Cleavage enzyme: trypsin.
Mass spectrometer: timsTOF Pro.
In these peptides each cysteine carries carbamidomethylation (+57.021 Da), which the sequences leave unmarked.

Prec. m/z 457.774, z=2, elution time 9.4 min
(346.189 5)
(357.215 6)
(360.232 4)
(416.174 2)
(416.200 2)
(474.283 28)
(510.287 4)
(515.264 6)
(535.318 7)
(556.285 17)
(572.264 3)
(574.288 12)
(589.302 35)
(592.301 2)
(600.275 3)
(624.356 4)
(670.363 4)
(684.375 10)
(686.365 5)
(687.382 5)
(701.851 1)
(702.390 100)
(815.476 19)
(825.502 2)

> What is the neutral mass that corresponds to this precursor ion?
Subtract 1.00728 from the m/z and multiply the result by 2: 913.533 Da.

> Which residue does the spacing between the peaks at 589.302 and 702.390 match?
The two peaks differ by 113.088; this matches leucine or isoleucine (L/I), residue mass 113.084.

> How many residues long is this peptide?
8 residues.

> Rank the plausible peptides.
VILDNGRK
Confidence in the match: 99%
Competing matches: nothing close

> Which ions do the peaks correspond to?
360.232 [y3], 474.283 [y4], 589.302 [y5], 684.375 [y6-H2O], 702.390 [y6], 815.476 [y7]